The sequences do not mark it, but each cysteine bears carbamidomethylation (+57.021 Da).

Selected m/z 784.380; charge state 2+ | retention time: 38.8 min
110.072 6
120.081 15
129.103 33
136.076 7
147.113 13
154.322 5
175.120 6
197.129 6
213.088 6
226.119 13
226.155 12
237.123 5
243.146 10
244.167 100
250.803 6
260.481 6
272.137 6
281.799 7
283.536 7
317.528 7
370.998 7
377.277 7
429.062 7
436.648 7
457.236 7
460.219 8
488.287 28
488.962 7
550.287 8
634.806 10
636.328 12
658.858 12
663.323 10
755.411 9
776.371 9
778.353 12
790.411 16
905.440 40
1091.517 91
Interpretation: FSNKWDSTNPFPK
P(correct): 90%
PTMs: none; Bond coverage: 6 of 12; Neutral mass: 1566.745 Da; Stretches of unproven order: F1-K4, S7-N9, P10-F11
Peaks accounted for:
147.113	y1
244.167	y2
488.287	y4
790.411	y7
905.440	y8
1091.517	y9
663.323	b5
778.353	b6
129.103	y1-H2O
226.155	y2-H2O
460.219	b4-NH3
243.146	int. NK
120.081	imm F

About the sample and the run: The sample was sourced from Homo sapiens. For these spectra the fragmentation method was HCD.